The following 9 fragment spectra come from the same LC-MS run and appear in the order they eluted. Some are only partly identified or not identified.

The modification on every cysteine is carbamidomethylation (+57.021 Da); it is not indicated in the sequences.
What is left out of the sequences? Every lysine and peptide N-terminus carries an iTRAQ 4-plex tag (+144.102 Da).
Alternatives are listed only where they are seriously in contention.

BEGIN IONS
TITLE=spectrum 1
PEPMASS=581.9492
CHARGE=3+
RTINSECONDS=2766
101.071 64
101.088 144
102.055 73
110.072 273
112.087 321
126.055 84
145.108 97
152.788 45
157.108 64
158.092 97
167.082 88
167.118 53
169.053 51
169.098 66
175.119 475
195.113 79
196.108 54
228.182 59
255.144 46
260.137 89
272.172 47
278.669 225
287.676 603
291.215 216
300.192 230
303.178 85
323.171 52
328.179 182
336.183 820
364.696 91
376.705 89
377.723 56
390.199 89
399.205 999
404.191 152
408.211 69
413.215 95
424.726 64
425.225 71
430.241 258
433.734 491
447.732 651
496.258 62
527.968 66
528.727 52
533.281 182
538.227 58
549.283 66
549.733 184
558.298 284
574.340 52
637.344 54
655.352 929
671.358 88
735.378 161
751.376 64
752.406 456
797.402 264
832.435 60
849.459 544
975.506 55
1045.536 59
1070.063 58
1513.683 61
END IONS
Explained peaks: immonium R-NH3 (112.087); intact tag (145.108); y1-H2O (157.108); y1-NH3 (158.092); PP-CO internal (167.118); AP internal (169.098); y1 (175.119); PP internal (195.113); b4²⁺ (278.669); b2 (303.178); PPGA internal (323.171); y7²⁺ (328.179); b5²⁺ (336.183); b6²⁺ (364.696); y8²⁺ (376.705); b7-H3PO4²⁺ (399.205); y4-NH3 (413.215); y4 (430.241); b8-H3PO4²⁺ (447.732); b9-H3PO4²⁺ (496.258); y11-NH3²⁺ (528.727); precursor-H3PO4³⁺ (549.283); y6 (558.298); y7-H2O (637.344); y7 (655.352); b5 (671.358); y8-NH3 (735.378); y8 (752.406); b7-H3PO4 (797.402); y9-NH3 (832.435); y9 (849.459); y11-H3PO4 (975.506)
Call: GTPRN[+0.9840]GS[+79.9663]PPPGAPASR
Estimated confidence: probable
Cleavages seen: 10 of 15

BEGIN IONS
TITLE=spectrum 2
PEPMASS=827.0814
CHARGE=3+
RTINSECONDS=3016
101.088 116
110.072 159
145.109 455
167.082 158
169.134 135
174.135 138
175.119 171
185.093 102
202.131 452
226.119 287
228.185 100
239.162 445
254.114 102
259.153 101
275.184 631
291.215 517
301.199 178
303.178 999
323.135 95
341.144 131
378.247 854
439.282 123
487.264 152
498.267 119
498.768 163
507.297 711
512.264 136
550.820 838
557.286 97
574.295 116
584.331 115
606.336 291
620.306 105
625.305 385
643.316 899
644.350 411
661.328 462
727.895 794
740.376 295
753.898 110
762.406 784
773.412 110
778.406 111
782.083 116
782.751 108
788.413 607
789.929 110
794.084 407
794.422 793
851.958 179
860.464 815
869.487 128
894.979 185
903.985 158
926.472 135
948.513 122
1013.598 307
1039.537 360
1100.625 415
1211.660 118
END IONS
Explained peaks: immonium H (110.072); intact tag (145.109); PS-H2O internal (167.082); a1 (174.135); PS internal (185.093); b1 (202.131); PQ internal (226.119); a2 (275.184); y1 (291.215); b2 (303.178); y2 (378.247); b4 (487.264); y7²⁺ (550.820); b5 (574.295); y8-H2O²⁺ (606.336); b6-H2O (643.316); y4 (644.350); b6 (661.328); y10²⁺ (727.895); b7-H2O (740.376); y11-H3PO4²⁺ (762.406); precursor-H3PO4³⁺ (794.084); precursor-H3PO4³⁺ isotope (794.422); y13-H3PO4²⁺ (860.464); y14-H3PO4²⁺ (903.985); b9-H3PO4 (926.472); y6 (1013.598); y17-H3PO4²⁺ (1039.537); y7 (1100.625); y8-H2O (1211.660)
Call: GTPSSSPVS[+79.9663]PQESPKHESK isolated at M+1
Estimated confidence: secure
Cleavages seen: 11 of 18

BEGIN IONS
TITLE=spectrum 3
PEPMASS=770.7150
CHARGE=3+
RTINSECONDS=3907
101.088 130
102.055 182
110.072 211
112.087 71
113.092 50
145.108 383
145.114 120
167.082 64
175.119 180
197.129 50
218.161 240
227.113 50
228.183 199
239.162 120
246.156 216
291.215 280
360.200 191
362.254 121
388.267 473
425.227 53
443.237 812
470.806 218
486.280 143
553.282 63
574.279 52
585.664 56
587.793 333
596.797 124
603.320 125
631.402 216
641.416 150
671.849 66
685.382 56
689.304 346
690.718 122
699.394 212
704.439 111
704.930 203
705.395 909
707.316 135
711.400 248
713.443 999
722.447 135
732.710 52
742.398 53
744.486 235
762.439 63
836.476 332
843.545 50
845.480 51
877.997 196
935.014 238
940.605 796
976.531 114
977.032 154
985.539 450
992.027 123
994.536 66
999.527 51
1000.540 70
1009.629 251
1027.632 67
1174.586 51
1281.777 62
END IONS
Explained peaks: immonium R-NH3 (112.087); intact tag (145.108); PV internal (197.129); a1 (218.161); b1 (246.156); y1 (291.215); b2 (360.200); y2 (388.267); b3-H3PO4 (443.237); y7²⁺ (470.806); b4-H3PO4 (574.279); y4 (631.402); y9-H2O²⁺ (641.416); b5-H3PO4 (689.304); y11-H3PO4²⁺ (713.443); y5 (744.486); y11²⁺ (762.439); y13-H3PO4²⁺ (836.476); y6 (843.545); y7 (940.605); y8-H2O (1009.629); y8 (1027.632)
Call: TNT[+79.9663]MN[+0.9840]GS[+79.9663]KSPVISRPK
Estimated confidence: probable
Cleavages seen: 10 of 15

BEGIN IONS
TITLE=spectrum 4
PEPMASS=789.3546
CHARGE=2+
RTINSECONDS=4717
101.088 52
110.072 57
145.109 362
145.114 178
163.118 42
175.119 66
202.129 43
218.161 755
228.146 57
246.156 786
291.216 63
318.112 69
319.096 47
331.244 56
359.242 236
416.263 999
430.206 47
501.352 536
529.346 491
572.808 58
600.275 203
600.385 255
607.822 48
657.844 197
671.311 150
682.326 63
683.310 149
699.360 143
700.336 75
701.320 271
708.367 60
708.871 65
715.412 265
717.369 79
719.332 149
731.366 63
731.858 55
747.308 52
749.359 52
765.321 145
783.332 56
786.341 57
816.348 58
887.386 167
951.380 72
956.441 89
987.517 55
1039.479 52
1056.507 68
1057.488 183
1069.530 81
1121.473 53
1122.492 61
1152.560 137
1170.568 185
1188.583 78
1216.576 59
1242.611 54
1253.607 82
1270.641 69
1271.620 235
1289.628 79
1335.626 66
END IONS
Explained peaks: intact tag (145.109); a1 (218.161); b1 (246.156); a2 (331.244); b2 (359.242); b3 (416.263); SGQ[+0.9840]R internal (430.206); a4 (501.352); b4 (529.346); b10²⁺ (572.808); b5 (600.385); b12-H3PO4²⁺ (657.844); b6 (715.412); y7-H3PO4 (765.321); y9-H3PO4 (951.380)
Call: TLGLADSGQ[+0.9840]RS[+79.9663]TM[+15.9949]
Estimated confidence: outside chance

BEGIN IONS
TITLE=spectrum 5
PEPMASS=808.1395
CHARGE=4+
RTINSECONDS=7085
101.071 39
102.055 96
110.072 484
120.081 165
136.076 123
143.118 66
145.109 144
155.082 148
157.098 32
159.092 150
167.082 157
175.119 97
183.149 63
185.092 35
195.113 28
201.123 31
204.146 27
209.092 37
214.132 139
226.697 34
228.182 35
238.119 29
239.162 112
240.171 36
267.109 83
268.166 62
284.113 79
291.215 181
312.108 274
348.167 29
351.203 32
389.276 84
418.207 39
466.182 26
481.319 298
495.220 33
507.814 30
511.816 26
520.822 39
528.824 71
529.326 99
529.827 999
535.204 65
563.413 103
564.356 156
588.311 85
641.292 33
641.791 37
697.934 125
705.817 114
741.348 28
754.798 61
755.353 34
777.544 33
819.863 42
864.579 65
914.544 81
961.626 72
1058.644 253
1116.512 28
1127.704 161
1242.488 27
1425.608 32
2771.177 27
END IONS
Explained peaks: immonium Q (101.071); immonium E (102.055); immonium H (110.072); intact tag (145.109); PG internal (155.082); PS-CO internal (157.098); immonium W (159.092); PS-H2O internal (167.082); PS internal (185.092); HE internal (267.109); PGL internal (268.166); a1 (284.113); y1 (291.215); b1 (312.108); y4²⁺ (389.276); b3 (466.182); y6²⁺ (481.319); HEVE internal (495.220); b4-H2O (535.204); y2 (563.413); y8-H3PO4²⁺ (564.356); b12-H3PO4²⁺ (641.292); b12-H3PO4²⁺ isotope (641.791); y11-H3PO4²⁺ (697.934); b13-H3PO4²⁺ (705.817); b13²⁺ (754.798); b14-H3PO4²⁺ (755.353); y4 (777.544); b15-H3PO4²⁺ (819.863); y5 (864.579); y6 (961.626); y8-H3PO4 (1127.704); b11 (1242.488)
Call: S[+79.9663]PGSGSQSSGWHEVEPGLPS[+79.9663]PSTLKK isolated at M+1
Estimated confidence: secure
Cleavages seen: 9 of 25
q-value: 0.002

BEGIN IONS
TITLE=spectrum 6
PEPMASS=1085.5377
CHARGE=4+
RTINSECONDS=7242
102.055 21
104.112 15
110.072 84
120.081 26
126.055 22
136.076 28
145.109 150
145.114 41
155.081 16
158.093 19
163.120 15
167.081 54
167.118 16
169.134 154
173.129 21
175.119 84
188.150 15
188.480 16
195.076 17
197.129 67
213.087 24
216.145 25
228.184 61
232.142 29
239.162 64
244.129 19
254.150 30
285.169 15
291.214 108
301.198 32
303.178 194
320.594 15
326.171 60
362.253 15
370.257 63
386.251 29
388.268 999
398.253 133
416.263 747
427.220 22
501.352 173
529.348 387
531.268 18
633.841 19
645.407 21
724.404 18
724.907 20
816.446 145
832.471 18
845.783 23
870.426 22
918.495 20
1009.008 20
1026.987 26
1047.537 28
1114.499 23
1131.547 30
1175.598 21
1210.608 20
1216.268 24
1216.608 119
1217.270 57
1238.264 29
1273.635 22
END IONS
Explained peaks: immonium E (102.055); immonium F (120.081); intact tag (145.109); PV-CO internal (169.134); a1 (188.150); PV internal (197.129); b1 (216.145); b2-H2O (285.169); y1 (291.214); b2 (303.178); PVE internal (326.171); y2-H2O (370.257); y2 (388.268); b3-H2O (398.253); b3 (416.263); PVET internal (427.220); y3 (501.352); b4 (529.348); y10²⁺ (724.404); y10²⁺ isotope (724.907); y12²⁺ (816.446); y7 (918.495); y8 (1047.537); y9 (1175.598)
Call: ASLLPVETSQDLEDKM[+15.9949]EGSFGS[+79.9663]PSKQESSENLPK isolated at M+2
Estimated confidence: uncertain
Alternative assignments: ASLLPVETS[+79.9663]QDLEDKM[+15.9949]EGSFGSPSKQESSENLPK isolated at M+2 - outside chance; ASLLPVET[+79.9663]SQDLEDKM[+15.9949]EGSFGSPSKQESSENLPK isolated at M+2 - outside chance; ASLLPVETSQDLEDKM[+15.9949]EGS[+79.9663]FGSPSKQESSENLPK isolated at M+2 - outside chance
Localization is not certain.

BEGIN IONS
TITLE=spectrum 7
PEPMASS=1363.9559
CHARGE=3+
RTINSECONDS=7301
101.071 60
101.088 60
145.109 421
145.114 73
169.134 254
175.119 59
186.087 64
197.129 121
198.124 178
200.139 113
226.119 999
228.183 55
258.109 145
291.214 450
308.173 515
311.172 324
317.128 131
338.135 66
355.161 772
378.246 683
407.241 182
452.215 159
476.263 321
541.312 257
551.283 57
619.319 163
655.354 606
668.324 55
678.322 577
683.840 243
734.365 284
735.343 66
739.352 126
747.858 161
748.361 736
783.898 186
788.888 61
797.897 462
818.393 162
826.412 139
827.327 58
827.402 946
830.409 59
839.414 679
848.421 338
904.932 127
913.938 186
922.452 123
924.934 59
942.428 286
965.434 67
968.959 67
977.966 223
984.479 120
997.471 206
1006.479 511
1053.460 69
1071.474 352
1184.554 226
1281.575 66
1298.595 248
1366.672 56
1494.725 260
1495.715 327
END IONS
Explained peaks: immonium Q (101.071); intact tag (145.109); PV-CO internal (169.134); QG internal (186.087); PV internal (197.129); PQ-CO internal (198.124); PQ internal (226.119); QE internal (258.109); y1 (291.214); b1 (308.173); PVN internal (311.172); MQG internal (317.128); PQE internal (355.161); y2 (378.246); b2 (407.241); PQEP internal (452.215); b3-H3PO4 (476.263); y3 (541.312); PQEPV internal (551.283); b9-H3PO4²⁺ (619.319); y4 (655.354); PVNIED internal (668.324); b5-H3PO4 (678.322); b10-H3PO4²⁺ (683.840); b6-H3PO4 (735.343); y12-NH3²⁺ (739.352); y12²⁺ (747.858); b11-H3PO4²⁺ (748.361); b12-H3PO4²⁺ (797.897); y6 (827.402); b13-H3PO4²⁺ (848.421); b14-H3PO4²⁺ (913.938); y15²⁺ (924.934); y7 (942.428); b8-H3PO4 (965.434); b15-H3PO4²⁺ (977.966); b16-H3PO4²⁺ (1006.479); y8-H2O (1053.460); y8 (1071.474); y9 (1184.554); y10-NH3 (1281.575); y10 (1298.595); b10-H3PO4 (1366.672); y12 (1494.725); b11-H3PO4 (1495.715)
Call: YVS[+79.9663]SDGTEKEEVTMQGMPQEPVNIEDGDNYSK isolated at M+1
Estimated confidence: favoured
Alternative assignments: YVSS[+79.9663]DGTEKEEVTMQGMPQEPVNIEDGDNYSK isolated at M+1 - outside chance
Localization is not certain.

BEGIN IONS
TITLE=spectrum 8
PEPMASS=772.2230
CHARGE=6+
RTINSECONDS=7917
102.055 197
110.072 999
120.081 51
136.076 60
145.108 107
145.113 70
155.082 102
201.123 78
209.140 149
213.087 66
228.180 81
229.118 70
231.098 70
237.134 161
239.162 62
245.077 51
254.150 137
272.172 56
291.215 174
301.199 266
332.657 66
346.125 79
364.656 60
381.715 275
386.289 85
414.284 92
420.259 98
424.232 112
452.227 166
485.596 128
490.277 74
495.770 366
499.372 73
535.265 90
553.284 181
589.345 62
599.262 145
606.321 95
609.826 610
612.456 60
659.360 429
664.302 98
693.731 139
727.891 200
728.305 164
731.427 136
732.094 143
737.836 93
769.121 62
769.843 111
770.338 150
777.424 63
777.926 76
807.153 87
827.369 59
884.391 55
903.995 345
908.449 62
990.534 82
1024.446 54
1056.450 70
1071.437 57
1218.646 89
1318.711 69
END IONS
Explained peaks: immonium E (102.055); immonium H (110.072); immonium Y (136.076); intact tag (145.108); PG internal (155.082); EV-CO internal (201.123); VH-CO internal (209.140); ET-H2O internal (213.087); EV internal (229.118); ET internal (231.098); VH internal (237.134); ED internal (245.077); PGV internal (254.150); y1 (291.215); TED internal (346.125); y5²⁺ (381.715); LK internal (386.289); y2 (420.259); a3 (424.232); b3 (452.227); y11³⁺ (485.596); PGVVH internal (490.277); y7²⁺ (495.770); ILK internal (499.372); b4-CH4SO (535.265); y8²⁺ (553.284); PGVVHV internal (589.345); b4 (599.262); y4 (606.321); y9²⁺ (609.826); LILK internal (612.456); y10²⁺ (659.360); b5-CH4SO (664.302); y16³⁺ (693.731); y11²⁺ (727.891); b5 (728.305); y17³⁺ (731.427); y18³⁺ (769.121); b12-H3PO4²⁺ (769.843); b12-H3PO4²⁺ isotope (770.338); y12²⁺ (777.424); y12²⁺ isotope (777.926); b6 (827.369); y15²⁺ (903.995); y7 (990.534); b17-H3PO4²⁺ (1056.450); b8 (1071.437); y9 (1218.646)
Call: GSYM[+15.9949]EVEDNRS[+79.9663]QVETEDLILKPGVVHVIDIDRGEEK isolated at M+1
Estimated confidence: favoured
Alternative assignments: GSYM[+15.9949]EVEDNRSQVET[+79.9663]EDLILKPGVVHVIDIDRGEEK isolated at M+1 - outside chance
Localization is not certain.

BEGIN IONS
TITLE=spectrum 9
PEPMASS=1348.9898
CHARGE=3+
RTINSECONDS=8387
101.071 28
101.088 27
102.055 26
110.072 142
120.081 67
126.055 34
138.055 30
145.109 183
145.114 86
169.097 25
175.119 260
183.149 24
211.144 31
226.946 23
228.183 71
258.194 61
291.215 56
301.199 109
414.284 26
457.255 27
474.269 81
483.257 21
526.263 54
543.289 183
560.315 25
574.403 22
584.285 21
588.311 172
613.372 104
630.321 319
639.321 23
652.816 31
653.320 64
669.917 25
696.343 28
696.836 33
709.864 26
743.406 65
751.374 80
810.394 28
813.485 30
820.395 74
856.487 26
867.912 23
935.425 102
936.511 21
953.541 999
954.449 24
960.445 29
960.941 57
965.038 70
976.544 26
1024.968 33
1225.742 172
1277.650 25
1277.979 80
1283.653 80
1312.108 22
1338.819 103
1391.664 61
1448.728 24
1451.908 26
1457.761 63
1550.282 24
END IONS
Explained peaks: immonium E (102.055); intact tag (145.109); PA internal (169.097); y1 (175.119); PL-CO internal (183.149); PL internal (211.144); b1 (258.194); b3 (474.269); y5-NH3 (526.263); y5 (543.289); a4 (560.315); b4 (588.311); y10²⁺ (613.372); y6 (630.321); y11²⁺ (669.917); y7 (743.406); b5 (751.374); y14²⁺ (813.485); b6-H3PO4 (820.395); y8 (856.487); b7-H3PO4 (935.425); y9-NH3 (936.511); y9 (953.541); y17²⁺ (965.038); y10 (1225.742); y23-H2O²⁺ (1277.650); y11 (1338.819); y12 (1451.908)
Call: ISENYS[+79.9663]DKS[+79.9663]DVENADESSSSILKPLISPAAER isolated at M+1
Estimated confidence: outside chance
Alternative assignments: ISENYS[+79.9663]DKSDVENADESS[+79.9663]SSILKPLISPAAER isolated at M+1 - outside chance; ISENYS[+79.9663]DKSDVENADES[+79.9663]SSSILKPLISPAAER isolated at M+1 - outside chance; ISENYS[+79.9663]DKS[+79.9663]DVEN[+0.9840]ADESSSSILKPLISPAAER - outside chance

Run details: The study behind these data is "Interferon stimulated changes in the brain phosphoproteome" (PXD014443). Source organism: Mus musculus. The sample: material: primary astrocytes; extract: singly phosphorylated peptides; fraction: 2. The protease used was trypsin. Source instrument: Q Exactive.